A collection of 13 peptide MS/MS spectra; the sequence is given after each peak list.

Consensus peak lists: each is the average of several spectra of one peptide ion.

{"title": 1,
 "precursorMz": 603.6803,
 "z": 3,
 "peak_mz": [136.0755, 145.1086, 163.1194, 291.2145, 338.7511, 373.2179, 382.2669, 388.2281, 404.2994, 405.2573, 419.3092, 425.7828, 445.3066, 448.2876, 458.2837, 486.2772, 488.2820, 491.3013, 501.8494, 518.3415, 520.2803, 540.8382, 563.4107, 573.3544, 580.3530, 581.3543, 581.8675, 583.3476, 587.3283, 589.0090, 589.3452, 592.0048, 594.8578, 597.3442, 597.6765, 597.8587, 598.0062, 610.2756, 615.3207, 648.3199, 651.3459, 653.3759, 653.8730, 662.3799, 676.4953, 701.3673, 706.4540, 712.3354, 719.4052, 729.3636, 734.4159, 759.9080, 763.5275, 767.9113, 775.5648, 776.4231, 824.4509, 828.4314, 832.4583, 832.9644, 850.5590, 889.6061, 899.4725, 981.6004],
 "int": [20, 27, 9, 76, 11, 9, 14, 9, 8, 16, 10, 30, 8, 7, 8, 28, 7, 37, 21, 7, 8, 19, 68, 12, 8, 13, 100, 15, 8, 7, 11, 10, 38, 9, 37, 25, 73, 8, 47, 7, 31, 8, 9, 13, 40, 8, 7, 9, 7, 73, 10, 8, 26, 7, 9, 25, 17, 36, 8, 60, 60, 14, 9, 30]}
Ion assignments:
291.2145  y1 +K[iTRAQ4plex]
563.4107  y2 +K[iTRAQ4plex]
676.4953  y3 +L
338.7511  y3^2
763.5275  y4 +S
382.2669  y4^2
850.5590  y5 +S
425.7828  y5^2
981.6004  y6 +M
491.3013  y6^2
540.8382  y7^2 +V
597.8587  y8^2 +N
662.3799  y9^2 +E
719.4052  y10^2 +N
776.4231  y11^2 +N
486.2772  b3 +[iTRAQ4plex]-LNN
615.3207  b4 +E
729.3636  b5 +N
828.4314  b6 +V
759.9080  b11^2
589.3452  y8-NH3^2
653.3759  y9-H2O^2
653.8730  y9-NH3^2
767.9113  y11-NH3^2
712.3354  b5-NH3
458.2837  a3
587.3283  a4
701.3673  a5
597.6765  precursor-H2O^3
598.0062  precursor-NH3^3
145.1086  intact tag
Ranked matches:
  [iTRAQ4plex]-LNNENVMSSLK[iTRAQ4plex]K[iTRAQ4plex], almost certain, 99%
Modifications: an iTRAQ 4-plex tag on the N-terminus, an iTRAQ 4-plex tag on K11 and an iTRAQ 4-plex tag on K12
Elemental formula: C69[13C]9H137N20[15N]3O23S
Intensity explained: 62%
Bond coverage: 11 of 11
Residues whose order the peaks leave open: none

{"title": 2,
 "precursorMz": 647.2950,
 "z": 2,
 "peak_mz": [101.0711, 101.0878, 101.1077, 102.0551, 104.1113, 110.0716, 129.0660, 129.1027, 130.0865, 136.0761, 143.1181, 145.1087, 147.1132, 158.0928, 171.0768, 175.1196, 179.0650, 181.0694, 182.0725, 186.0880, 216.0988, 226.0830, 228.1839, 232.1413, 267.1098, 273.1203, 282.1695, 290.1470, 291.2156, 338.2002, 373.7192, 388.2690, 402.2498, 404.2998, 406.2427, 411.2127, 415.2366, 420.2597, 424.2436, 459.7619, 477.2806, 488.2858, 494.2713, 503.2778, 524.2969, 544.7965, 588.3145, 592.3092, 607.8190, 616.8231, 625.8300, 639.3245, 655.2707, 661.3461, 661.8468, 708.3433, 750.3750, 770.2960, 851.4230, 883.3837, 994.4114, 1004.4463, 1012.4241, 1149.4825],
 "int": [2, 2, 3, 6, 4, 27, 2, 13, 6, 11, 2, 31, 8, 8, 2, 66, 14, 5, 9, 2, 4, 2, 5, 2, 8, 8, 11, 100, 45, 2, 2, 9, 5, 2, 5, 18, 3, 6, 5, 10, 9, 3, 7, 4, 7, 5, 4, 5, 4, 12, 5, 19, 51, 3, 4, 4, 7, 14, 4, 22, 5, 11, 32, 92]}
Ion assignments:
175.1196  y1 +R
290.1470  y2 +D
655.2707  y5 +SYD
770.2960  y6 +D
883.3837  y7 +I
1012.4241  y8 +E
282.1695  b1 +[iTRAQ4plex]-H
411.2127  b2 +E
524.2969  b3 +I
639.3245  b4 +D
1004.4463  b7 +SYD
158.0928  y1-NH3
273.1203  y2-NH3
994.4114  y8-H2O
708.3433  b5-H2O
102.0551  immonium E
110.0716  immonium H
136.0761  immonium Y
145.1087  intact tag
Ranked matches:
  [iTRAQ4plex]-HEIDSYDDR, almost certain, 99%
Modifications: an iTRAQ 4-plex tag on the N-terminus
Elemental formula: C51[13C]3H80N15[15N]O21
Intensity explained: 56%
Bond coverage: 6 of 8
Residues whose order the peaks leave open: S5-D7

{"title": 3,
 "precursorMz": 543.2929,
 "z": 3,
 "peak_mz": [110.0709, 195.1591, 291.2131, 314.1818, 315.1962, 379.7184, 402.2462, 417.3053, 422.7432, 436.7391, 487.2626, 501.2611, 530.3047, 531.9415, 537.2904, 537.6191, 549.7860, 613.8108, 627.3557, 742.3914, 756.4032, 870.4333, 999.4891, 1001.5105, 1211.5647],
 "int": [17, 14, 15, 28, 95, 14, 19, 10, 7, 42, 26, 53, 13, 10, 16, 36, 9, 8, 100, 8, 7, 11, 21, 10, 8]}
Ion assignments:
402.2462  y3 +INR
530.3047  y4 +Q
627.3557  y5 +P
314.1818  y5^2
756.4032  y6 +E
870.4333  y7 +N
999.4891  y8 +E
1211.5647  y10 +PD
417.3053  b1 +[iTRAQ4plex]-K[iTRAQ4plex]
315.1962  b3^2 +PD
379.7184  b4^2 +E
436.7391  b5^2 +N
1001.5105  b6 +E
501.2611  b6^2
549.7860  b7^2 +P
613.8108  b8^2 +Q
537.2904  precursor-H2O^3
537.6191  precursor-NH3^3
Ranked matches:
  [iTRAQ4plex]-K[iTRAQ4plex]PDENEPQINR, almost certain, 99%
Modifications: an iTRAQ 4-plex tag on the N-terminus and an iTRAQ 4-plex tag on K1
Elemental formula: C63[13C]6H114N20[15N]2O23
Intensity explained: 84%
Bond coverage: 7 of 10
Residues whose order the peaks leave open: P2-D3, I9-R11

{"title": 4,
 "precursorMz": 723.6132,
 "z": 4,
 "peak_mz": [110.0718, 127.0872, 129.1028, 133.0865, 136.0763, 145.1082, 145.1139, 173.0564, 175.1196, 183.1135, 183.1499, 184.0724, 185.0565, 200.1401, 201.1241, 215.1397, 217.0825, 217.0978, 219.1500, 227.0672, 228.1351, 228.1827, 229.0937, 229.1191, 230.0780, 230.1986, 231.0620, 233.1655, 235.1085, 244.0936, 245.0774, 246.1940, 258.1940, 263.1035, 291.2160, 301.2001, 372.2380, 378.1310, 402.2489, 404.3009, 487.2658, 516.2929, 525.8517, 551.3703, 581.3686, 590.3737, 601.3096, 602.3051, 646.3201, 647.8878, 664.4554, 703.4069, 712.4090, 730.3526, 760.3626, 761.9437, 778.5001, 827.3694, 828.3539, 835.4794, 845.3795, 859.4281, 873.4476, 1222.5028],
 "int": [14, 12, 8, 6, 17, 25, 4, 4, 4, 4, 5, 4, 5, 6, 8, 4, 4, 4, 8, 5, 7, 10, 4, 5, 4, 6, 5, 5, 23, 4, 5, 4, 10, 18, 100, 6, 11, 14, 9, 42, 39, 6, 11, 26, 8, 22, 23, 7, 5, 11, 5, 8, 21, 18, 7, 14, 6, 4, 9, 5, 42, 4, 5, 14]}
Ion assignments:
291.2160  y1 +K[iTRAQ4plex]
404.3009  y2 +I
551.3703  y3 +F
664.4554  y4 +L
778.5001  y5 +N
525.8517  y6^2 +K[iTRAQ4plex]
590.3737  y7^2 +E
647.8878  y8^2 +D
712.4090  y9^2 +E
761.9437  y10^2 +V
835.4794  y11^2 +F
258.1940  b1 +[iTRAQ4plex]-L
372.2380  b2 +N
487.2658  b3 +D
601.3096  b4 +N
730.3526  b5 +E
845.3795  b6 +D
1222.5028  b9 +FDD
581.3686  y7-H2O^2
703.4069  y9-H2O^2
827.3694  b6-H2O
828.3539  b6-NH3
230.1986  a1
200.1401  int(NL-CO)
201.1241  int(VE-CO)
217.0825  int(ED-CO)
227.0672  int(ED-H2O)
228.1351  int(NL)
229.1191  int(VE)
230.0780  int(ND)
231.0620  int(DD)
235.1085  int(DF-CO)
244.0936  int(NE)
245.0774  int(ED)
263.1035  int(DF)
378.1310  int(DFD)
402.2489  int(EK[iTRAQ4plex])
516.2929  int(EK[iTRAQ4plex]N)
646.3201  int(EDEK[iTRAQ4plex])
145.1082  intact tag
602.3051  b4 13C
Ranked matches:
  [iTRAQ4plex]-LNDNEDFDDFVEDEK[iTRAQ4plex]NLFIK[iTRAQ4plex], almost certain, 99%
Modifications: an iTRAQ 4-plex tag on the N-terminus, an iTRAQ 4-plex tag on K15 and an iTRAQ 4-plex tag on K20
Elemental formula: C121[13C]9H195N28[15N]3O43
Intensity explained: 81%
Bond coverage: 17 of 19
Residues whose order the peaks leave open: F7-D9

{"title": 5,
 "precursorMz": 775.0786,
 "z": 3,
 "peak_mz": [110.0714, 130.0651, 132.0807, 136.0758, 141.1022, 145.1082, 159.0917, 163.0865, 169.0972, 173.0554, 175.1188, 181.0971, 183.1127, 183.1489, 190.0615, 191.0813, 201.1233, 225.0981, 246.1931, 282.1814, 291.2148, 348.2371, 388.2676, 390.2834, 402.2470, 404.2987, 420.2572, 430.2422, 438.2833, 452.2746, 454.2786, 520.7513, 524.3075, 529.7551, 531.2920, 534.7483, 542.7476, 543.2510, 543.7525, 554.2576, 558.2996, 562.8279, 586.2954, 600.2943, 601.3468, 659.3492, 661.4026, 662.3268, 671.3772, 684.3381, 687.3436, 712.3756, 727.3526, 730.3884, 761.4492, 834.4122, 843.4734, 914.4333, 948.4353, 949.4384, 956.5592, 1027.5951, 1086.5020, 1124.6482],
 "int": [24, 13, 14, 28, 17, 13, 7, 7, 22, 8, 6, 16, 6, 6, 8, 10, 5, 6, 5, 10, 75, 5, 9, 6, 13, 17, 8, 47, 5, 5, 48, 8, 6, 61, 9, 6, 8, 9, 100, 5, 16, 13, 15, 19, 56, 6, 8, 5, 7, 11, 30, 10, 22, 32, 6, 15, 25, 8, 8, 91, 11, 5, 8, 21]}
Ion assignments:
291.2148  y1 +K[iTRAQ4plex]
454.2786  y2 +Y
601.3468  y3 +F
730.3884  y4 +E
843.4734  y5 +L
956.5592  y6 +L
1027.5951  y7 +A
1124.6482  y8 +P
562.8279  y8^2
430.2422  b3 +[iTRAQ4plex]-IGD
558.2996  b4 +Q
687.3436  b5 +E
834.4122  b6 +F
949.4384  b7 +D
1086.5020  b8 +H
543.7525  b8^2
600.2943  b9^2 +L
684.3381  b11^2 +PA
712.3756  y4-H2O
534.7483  b8-H2O^2
402.2470  a3
659.3492  a5
141.1022  int(PA-CO)
169.0972  int(PA)
173.0554  int(GD)
282.1814  int(LPA)
524.3075  int(PALLE)
671.3772  int(PALLEF)
110.0714  immonium H
136.0758  immonium Y
145.1082  intact tag
Ranked matches:
  [iTRAQ4plex]-IGDQEFDHLPALLEFYK[iTRAQ4plex], almost certain, 99%
Modifications: an iTRAQ 4-plex tag on the N-terminus and an iTRAQ 4-plex tag on K17
Elemental formula: C104[13C]6H163N23[15N]2O30
Intensity explained: 70%
Bond coverage: 14 of 16
Residues whose order the peaks leave open: I1-D3

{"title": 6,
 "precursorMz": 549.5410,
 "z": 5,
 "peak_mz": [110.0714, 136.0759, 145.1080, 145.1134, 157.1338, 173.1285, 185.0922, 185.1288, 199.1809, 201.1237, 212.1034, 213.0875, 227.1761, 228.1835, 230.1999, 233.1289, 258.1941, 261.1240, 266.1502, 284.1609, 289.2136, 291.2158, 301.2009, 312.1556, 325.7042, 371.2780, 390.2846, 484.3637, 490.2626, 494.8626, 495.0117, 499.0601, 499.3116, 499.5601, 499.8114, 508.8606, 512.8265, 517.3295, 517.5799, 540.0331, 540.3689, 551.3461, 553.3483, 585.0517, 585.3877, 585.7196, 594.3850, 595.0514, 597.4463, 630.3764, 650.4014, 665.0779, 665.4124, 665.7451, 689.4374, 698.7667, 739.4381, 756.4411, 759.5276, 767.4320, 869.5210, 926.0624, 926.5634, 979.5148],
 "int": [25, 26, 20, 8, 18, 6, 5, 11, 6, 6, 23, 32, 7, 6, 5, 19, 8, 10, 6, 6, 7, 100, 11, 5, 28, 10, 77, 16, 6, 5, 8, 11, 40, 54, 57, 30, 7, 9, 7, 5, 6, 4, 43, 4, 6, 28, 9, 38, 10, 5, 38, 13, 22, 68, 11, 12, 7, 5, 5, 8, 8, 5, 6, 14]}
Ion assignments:
291.2158  y1 +K[iTRAQ4plex]
390.2846  y2 +V
553.3483  y3 +Y
650.4014  y4 +P
325.7042  y4^2
767.4320  y10^2
258.1941  b1 +[iTRAQ4plex]-I
371.2780  b2 +L
484.3637  b3 +L
597.4463  b4 +L
508.8606  b6^2 +FK[iTRAQ4plex]
495.0117  b9^3 +PPK[iTRAQ4plex]
595.0514  b11^3 +YH
665.7451  b13^3 +PD
698.7667  b14^3 +V
230.1999  a1
185.0922  int(PD-CO)
199.1809  int(LL-CO)
213.0875  int(PD)
227.1761  int(LL)
233.1289  int(PY-CO)
261.1240  int(PY)
312.1556  int(PDV)
517.3295  int(FK[iTRAQ4plex]P)
630.3764  int(PPK[iTRAQ4plex]Y)
110.0714  immonium H
136.0759  immonium Y
145.1080  intact tag
Ranked matches:
  [iTRAQ4plex]-ILLLFK[iTRAQ4plex]PPK[iTRAQ4plex]YHPDVPYVK[iTRAQ4plex], almost certain, 99%
Modifications: an iTRAQ 4-plex tag on the N-terminus, an iTRAQ 4-plex tag on K6, an iTRAQ 4-plex tag on K9 and an iTRAQ 4-plex tag on K18
Elemental formula: C125[13C]12H215N27[15N]4O27
Intensity explained: 60%
Bond coverage: 13 of 17
Residues whose order the peaks leave open: F5-K6, Y10-H11, P12-D13

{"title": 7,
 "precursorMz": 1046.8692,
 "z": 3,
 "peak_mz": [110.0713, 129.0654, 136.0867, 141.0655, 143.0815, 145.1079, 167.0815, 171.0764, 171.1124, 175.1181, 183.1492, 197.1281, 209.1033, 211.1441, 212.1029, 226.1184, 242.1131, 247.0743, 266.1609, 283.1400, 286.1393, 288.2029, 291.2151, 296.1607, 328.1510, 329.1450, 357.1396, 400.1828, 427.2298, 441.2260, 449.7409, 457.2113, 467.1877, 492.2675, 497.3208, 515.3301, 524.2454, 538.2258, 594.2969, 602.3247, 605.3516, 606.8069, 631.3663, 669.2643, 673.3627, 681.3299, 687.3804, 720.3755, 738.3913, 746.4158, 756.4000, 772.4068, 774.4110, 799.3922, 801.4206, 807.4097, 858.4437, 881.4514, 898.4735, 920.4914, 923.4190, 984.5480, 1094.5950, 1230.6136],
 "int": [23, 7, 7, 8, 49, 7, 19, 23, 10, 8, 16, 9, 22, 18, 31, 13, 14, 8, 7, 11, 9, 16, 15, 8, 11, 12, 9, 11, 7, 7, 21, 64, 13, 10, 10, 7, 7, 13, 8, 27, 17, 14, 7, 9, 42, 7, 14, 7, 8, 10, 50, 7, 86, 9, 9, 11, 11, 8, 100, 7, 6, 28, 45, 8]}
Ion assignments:
175.1181  y1 +R
288.2029  y2 +L
602.3247  y5 +GQE
673.3627  y6 +A
801.4206  y7 +Q
898.4735  y8 +P
449.7409  y8^2
1094.5950  y10 +PV
515.3301  b4
687.3804  b6 +DG
774.4110  b7 +S
984.5480  b9 +PL
1230.6136  b11 +MD
881.4514  y8-NH3
441.2260  y8-NH3^2
497.3208  b4-H2O
756.4000  b7-H2O
746.4158  a7
129.0654  int(AG)
171.1124  int(LG)
183.1492  int(PL-CO)
197.1281  int(PV)
211.1441  int(PL)
226.1184  int(PQ)
242.1131  int(GSP)
247.0743  int(MD)
357.1396  int(DGSP)
457.2113  int(PLMD)
145.1079  intact tag
Ranked matches:
  [iTRAQ4plex]-LLGSDGSPLMDMLQLAEEPVPQAGQELR, highly likely, 90%
Modifications: an iTRAQ 4-plex tag on the N-terminus
Elemental formula: C132[13C]3H224N35[15N]O45S2
Intensity explained: 60%
Bond coverage: 12 of 27
Residues whose order the peaks leave open: L1-S4, D5-G6, P8-L9, M10-D11, M12-E18, P19-V20, G24-E26

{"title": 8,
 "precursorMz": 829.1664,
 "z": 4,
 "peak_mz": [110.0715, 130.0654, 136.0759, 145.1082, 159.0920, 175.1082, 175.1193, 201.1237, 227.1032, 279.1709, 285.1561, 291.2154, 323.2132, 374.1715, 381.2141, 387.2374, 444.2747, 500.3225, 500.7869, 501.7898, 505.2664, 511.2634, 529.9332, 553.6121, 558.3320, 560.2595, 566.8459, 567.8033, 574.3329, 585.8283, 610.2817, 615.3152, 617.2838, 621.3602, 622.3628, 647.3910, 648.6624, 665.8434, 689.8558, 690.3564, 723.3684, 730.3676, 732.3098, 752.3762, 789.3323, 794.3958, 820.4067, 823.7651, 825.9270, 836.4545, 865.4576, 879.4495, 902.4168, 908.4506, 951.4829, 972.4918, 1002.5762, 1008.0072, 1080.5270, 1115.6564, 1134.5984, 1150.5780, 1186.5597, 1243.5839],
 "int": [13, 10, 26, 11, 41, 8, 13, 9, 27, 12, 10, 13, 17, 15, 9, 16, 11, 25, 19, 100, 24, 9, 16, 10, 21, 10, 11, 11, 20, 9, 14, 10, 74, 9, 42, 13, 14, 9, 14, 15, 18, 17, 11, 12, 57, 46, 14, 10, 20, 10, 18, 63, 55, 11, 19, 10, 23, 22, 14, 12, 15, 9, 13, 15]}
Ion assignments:
175.1193  y1 +R
560.2595  y4 +PQC[Carbamidomethyl]
617.2838  y5 +G
732.3098  y6 +D
789.3323  y7 +G
902.4168  y8 +I
1186.5597  y11 +GNI
585.8283  b9^2
665.8434  b10^2 +C[Carbamidomethyl]
730.3676  b11^2 +E
794.3958  b12^2 +Q
529.9332  b12^3
553.6121  b13^3 +A
879.4495  b14^2 +V
972.4918  b15^2 +W
648.6624  b15^3
1008.0072  b16^2 +A
285.1561  int(LGN)
110.0715  immonium H
159.0920  immonium W
145.1082  intact tag
Ranked matches:
  [iTRAQ4plex]-LLHSPHQNVC[Carbamidomethyl]EQAVWALGNIIGDGPQC[Carbamidomethyl]R, almost certain, 99%
Modifications: an iTRAQ 4-plex tag on the N-terminus, carbamidomethylation on C10 and carbamidomethylation on C27
Elemental formula: C140[13C]3H225N44[15N]O42S2
Intensity explained: 41%
Bond coverage: 15 of 27
Residues whose order the peaks leave open: L1-V9, G18-I20, P25-C27

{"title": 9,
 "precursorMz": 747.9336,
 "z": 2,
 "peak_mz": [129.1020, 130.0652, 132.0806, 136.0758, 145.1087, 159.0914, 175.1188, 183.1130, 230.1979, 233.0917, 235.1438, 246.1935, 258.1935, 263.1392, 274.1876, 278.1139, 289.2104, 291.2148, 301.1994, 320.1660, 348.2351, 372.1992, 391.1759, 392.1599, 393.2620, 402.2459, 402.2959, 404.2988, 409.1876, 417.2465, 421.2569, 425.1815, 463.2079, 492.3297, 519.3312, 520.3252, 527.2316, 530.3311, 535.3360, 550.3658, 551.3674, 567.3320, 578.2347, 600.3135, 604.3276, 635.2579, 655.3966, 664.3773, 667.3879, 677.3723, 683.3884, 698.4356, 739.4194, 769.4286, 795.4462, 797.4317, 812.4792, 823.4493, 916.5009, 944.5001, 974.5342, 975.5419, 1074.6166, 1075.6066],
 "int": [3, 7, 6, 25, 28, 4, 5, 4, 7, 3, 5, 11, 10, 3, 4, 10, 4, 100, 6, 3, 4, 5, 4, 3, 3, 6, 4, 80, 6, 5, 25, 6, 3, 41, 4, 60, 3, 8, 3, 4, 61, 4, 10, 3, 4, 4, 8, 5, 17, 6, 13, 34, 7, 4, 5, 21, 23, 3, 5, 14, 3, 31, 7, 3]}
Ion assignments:
291.2148  y1 +K[iTRAQ4plex]
404.2988  y2 +I
551.3674  y3 +F
698.4356  y4 +F
812.4792  y5 +N
975.5419  y6 +Y
1074.6166  y7 +V
258.1935  b1 +[iTRAQ4plex]-L
421.2569  b2 +Y
520.3252  b3 +V
683.3884  b4 +Y
797.4317  b5 +N
944.5001  b6 +F
274.1876  y1-NH3
795.4462  y5-NH3
230.1979  a1
393.2620  a2
492.3297  a3
655.3966  a4
769.4286  a5
916.5009  a6
739.4194  precursor-NH3^2
235.1438  int(YV-CO)
263.1392  int(YV)
278.1139  int(YN)
409.1876  int(NFF)
425.1815  int(YNF)
136.0758  immonium Y
145.1087  intact tag
1075.6066  y7 13C
Ranked matches:
  [iTRAQ4plex]-LYVYNFFIK[iTRAQ4plex], almost certain, 99%
Modifications: an iTRAQ 4-plex tag on the N-terminus and an iTRAQ 4-plex tag on K9
Elemental formula: C71[13C]6H111N13[15N]2O15
Intensity explained: 79%
Bond coverage: 8 of 8
Residues whose order the peaks leave open: none

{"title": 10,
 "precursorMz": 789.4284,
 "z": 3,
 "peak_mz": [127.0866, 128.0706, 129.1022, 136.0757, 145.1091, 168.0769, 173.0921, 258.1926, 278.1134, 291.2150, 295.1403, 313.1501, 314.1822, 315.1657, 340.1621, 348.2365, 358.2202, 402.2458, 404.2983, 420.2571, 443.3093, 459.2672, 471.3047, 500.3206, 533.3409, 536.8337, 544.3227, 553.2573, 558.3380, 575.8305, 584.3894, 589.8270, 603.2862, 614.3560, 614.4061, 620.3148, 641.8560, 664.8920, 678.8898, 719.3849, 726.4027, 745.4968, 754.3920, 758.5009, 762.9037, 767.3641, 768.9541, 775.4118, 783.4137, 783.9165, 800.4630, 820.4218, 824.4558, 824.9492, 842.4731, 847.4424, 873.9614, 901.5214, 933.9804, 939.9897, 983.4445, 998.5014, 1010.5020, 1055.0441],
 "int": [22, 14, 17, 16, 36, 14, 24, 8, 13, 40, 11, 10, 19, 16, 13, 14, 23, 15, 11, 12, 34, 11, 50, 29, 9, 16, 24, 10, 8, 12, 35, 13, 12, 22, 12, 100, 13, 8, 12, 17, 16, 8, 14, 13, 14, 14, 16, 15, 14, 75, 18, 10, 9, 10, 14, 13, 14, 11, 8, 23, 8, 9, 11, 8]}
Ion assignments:
620.3148  y5
719.3849  y6 +V
847.4424  y7 +Q
1010.5020  y8 +Y
641.8560  y9^2 +K[iTRAQ4plex]
762.9037  y11^2 +QN
820.4218  y12^2 +D
933.9804  y14^2 +NI
998.5014  y15^2 +E
1055.0441  y16^2 +I
258.1926  b1 +[iTRAQ4plex]-I
500.3206  b3 +IE
614.3560  b4 +N
842.4731  b6 +ID
678.8898  b9^2 +QNK[iTRAQ4plex]
824.4558  b11^2 +YQ
603.2862  y5-NH3
754.3920  y11-NH3^2
783.4137  precursor-H2O^3
136.0757  immonium Y
145.1091  intact tag
824.9492  b11^2 13C
Ranked matches:
  [iTRAQ4plex]-IIENIDQNK[iTRAQ4plex]YQVPSNFR, almost certain, 99%
Modifications: an iTRAQ 4-plex tag on the N-terminus and an iTRAQ 4-plex tag on K9
Elemental formula: C100[13C]6H168N28[15N]2O31
Intensity explained: 34%
Bond coverage: 11 of 16
Organism: Plasmodium falciparum
Residues whose order the peaks leave open: Q7-N8, P13-R17

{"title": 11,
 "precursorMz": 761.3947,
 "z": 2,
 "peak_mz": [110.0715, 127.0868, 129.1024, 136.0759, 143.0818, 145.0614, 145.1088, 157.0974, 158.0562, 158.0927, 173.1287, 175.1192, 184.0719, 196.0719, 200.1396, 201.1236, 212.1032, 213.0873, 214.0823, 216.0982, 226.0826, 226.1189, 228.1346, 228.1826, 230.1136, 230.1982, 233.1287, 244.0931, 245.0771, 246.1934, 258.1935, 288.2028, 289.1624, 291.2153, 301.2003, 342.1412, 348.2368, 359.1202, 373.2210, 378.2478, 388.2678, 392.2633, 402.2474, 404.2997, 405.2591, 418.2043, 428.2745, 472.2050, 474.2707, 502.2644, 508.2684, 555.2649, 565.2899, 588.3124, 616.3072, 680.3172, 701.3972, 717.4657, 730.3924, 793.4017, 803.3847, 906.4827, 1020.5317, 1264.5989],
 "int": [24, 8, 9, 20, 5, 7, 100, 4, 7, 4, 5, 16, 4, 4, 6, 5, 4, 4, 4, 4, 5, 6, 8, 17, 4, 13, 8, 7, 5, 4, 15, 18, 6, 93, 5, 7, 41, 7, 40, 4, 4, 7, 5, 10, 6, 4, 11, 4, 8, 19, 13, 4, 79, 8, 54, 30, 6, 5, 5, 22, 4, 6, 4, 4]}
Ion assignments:
291.2153  y1 +K[iTRAQ4plex]
348.2368  y2 +G
508.2684  y3 +C[Carbamidomethyl]
565.2899  y4 +G
680.3172  y5 +D
793.4017  y6 +I
906.4827  y7 +I
1020.5317  y8 +N
1264.5989  y10 +DE
258.1935  b1 +[iTRAQ4plex]-I
373.2210  b2 +D
502.2644  b3 +E
616.3072  b4 +N
230.1982  a1
474.2707  a3
588.3124  a4
200.1396  int(NI-CO)
216.0982  int(EN-CO)
226.0826  int(EN-H2O)
228.1346  int(NI)
244.0931  int(EN)
245.0771  int(DE)
359.1202  int(DEN)
472.2050  int(DENI)
145.1088  intact tag
Ranked matches:
  [iTRAQ4plex]-IDENIIDGC[Carbamidomethyl]GK[iTRAQ4plex], almost certain, 99%
Modifications: an iTRAQ 4-plex tag on the N-terminus, carbamidomethylation on C9 and an iTRAQ 4-plex tag on K11
Elemental formula: C58[13C]6H108N16[15N]2O22S
Intensity explained: 68%
Bond coverage: 10 of 10
Residues whose order the peaks leave open: none

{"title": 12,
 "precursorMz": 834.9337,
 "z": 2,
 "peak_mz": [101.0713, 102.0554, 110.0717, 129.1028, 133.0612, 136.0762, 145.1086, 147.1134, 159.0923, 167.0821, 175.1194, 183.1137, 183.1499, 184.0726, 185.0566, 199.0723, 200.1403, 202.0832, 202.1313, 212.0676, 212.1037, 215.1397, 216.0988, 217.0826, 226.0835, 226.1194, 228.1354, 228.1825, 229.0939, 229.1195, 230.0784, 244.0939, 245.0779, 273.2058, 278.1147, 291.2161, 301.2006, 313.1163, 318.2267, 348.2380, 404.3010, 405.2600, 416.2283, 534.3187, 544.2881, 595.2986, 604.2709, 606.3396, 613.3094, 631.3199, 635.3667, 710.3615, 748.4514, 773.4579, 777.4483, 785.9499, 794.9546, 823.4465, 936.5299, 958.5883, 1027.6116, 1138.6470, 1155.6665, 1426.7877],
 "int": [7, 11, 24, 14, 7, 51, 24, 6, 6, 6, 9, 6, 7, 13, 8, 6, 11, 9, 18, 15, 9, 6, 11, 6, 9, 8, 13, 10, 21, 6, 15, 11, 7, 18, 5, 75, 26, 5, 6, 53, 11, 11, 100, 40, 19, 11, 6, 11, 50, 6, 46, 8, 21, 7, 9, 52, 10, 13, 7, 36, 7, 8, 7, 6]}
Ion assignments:
291.2161  y1 +K[iTRAQ4plex]
348.2380  y2 +G
534.3187  y3 +W
635.3667  y4 +T
748.4514  y5 +I
958.5883  y7 +PI
202.1313  b1 +[iTRAQ4plex]-G
301.2006  b2 +V
416.2283  b3 +D
544.2881  b4 +Q
1027.6116  y8-H3PO4
1155.6665  y9-H3PO4
613.3094  b5-H3PO4
710.3615  b6-H3PO4
823.4465  b7-H3PO4
936.5299  b8-H3PO4
273.2058  a2
785.9499  precursor-H3PO4^2
215.1397  int(IT)
216.0988  int(DQ-CO)
244.0939  int(DQ)
101.0713  immonium Q
159.0923  immonium W
145.1086  intact tag
Ranked matches:
  [iTRAQ4plex]-GVDQS[Phospho]PIITWGK[iTRAQ4plex], almost certain, 99%
Modifications: an iTRAQ 4-plex tag on the N-terminus, phosphorylation on S5 and an iTRAQ 4-plex tag on K12
Elemental formula: C67[13C]6H118N17[15N]2O23P
Intensity explained: 61%
Bond coverage: 10 of 11
Residues whose order the peaks leave open: P6-I7

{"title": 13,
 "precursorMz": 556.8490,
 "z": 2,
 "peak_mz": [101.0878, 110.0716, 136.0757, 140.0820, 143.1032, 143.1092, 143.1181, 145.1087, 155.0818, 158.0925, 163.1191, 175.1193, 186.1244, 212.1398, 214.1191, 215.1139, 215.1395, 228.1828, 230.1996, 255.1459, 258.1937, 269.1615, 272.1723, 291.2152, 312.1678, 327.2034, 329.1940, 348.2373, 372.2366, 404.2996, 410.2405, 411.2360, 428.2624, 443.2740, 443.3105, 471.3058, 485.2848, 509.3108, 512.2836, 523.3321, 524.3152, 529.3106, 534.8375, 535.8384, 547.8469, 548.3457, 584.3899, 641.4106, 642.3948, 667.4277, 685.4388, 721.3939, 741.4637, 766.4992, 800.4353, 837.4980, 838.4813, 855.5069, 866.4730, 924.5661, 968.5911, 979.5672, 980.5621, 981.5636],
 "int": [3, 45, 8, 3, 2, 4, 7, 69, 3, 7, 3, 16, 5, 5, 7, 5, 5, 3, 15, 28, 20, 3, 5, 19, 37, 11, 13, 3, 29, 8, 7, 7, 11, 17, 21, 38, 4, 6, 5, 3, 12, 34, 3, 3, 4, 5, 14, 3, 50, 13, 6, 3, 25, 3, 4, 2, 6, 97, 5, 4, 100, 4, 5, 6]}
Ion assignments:
175.1193  y1 +R
272.1723  y2 +P
329.1940  y3 +G
428.2624  y4 +V
529.3106  y5 +T
642.3948  y6 +I
741.4637  y7 +V
855.5069  y8 +N
258.1937  b1 +[iTRAQ4plex]-L
372.2366  b2 +N
471.3058  b3 +V
584.3899  b4 +I
685.4388  b5 +T
158.0925  y1-NH3
255.1459  y2-NH3
312.1678  y3-NH3
411.2360  y4-NH3
512.2836  y5-NH3
837.4980  y8-H2O
838.4813  y8-NH3
667.4277  b5-H2O
766.4992  b6-H2O
230.1996  a1
443.3105  a3
547.8469  precursor-H2O^2
155.0818  int(GP)
186.1244  int(NV-CO)
214.1191  int(NV)
215.1395  int(IT)
327.2034  int(NVI)
145.1087  intact tag
548.3457  precursor-H2O^2 13C
Ranked matches:
  [iTRAQ4plex]-LNVITVGPR, almost certain, 99%
Modifications: an iTRAQ 4-plex tag on the N-terminus
Elemental formula: C47[13C]3H89N14[15N]O13
Intensity explained: 66%
Bond coverage: 8 of 8
Residues whose order the peaks leave open: none

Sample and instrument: The sample derives from Plasmodium falciparum. The spectra were recorded with HCD fragmentation.